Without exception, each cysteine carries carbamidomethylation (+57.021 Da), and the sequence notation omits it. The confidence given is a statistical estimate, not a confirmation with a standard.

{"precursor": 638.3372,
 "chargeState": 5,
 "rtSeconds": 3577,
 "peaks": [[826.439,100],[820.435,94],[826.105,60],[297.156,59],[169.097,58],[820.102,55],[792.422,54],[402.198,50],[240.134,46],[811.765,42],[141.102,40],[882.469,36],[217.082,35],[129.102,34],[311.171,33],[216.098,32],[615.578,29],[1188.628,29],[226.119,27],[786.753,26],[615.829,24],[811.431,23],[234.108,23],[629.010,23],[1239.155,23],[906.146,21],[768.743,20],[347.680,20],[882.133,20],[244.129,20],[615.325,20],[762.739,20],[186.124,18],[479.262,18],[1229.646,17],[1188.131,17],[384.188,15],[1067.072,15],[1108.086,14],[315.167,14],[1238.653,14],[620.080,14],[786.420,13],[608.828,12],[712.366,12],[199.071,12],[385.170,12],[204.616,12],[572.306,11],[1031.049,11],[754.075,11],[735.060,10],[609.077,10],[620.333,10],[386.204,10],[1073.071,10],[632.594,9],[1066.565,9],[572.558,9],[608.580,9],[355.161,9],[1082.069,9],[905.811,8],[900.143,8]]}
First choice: DKAAFMGTLKKDRIREEAAATATPAAAPAQS
ID confidence: very likely
Alternatives: nothing close
Explained intensity: 55%
Cleavages seen: 13 of 30
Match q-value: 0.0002
Protein match: 60S ribosomal protein L3 (LOC113506956, A0A7E5WYP5)
Measured neutral mass: 3186.650 Da
Order taken from the database: D1-K2, F5-A18, P24-A25, P28-A29, Q30-S31
Marked peaks:
- y2-H2O, 216.098
- y2-NH3, 217.082
- b2-H2O, 226.119
- y2, 234.108
- PAA internal, 240.134
- b2, 244.129
- b3-H2O, 297.156
- PAAA internal, 311.171
- b3, 315.167
- y4-H2O, 384.188
- y4-NH3, 385.170
- b4, 386.204
- y4, 402.198
- PAAAPA internal, 479.262
- y8, 712.366
- b20(3+), 735.060
- b21(3+), 768.743
- b22(3+), 792.422
- b23(3+), 826.105
- b23(3+) iso1, 826.439
- b25(3+), 882.133
- b25(3+) iso1, 882.469
- b26(3+), 905.811
- b26(3+) iso1, 906.146
- b18(2+), 1031.049
- b19(2+), 1066.565
- b19(2+) iso1, 1067.072
- b22(2+), 1188.131
- b22(2+) iso1, 1188.628
- b23-H2O(2+), 1229.646
- b23(2+), 1238.653
- b23(2+) iso1, 1239.155

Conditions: Sample organism: Trichoplusia ni. Sample conditions: strain: High Five cells; material: purified recombinant human UBR4/KCMF1/CALM1 complex with copurified insect proteins; extract: HisTrap affinity and size-exclusion purification. Digestion: Asp-N. The measurements used Orbitrap Exploris 480 as the mass spectrometer and HCD for fragmentation.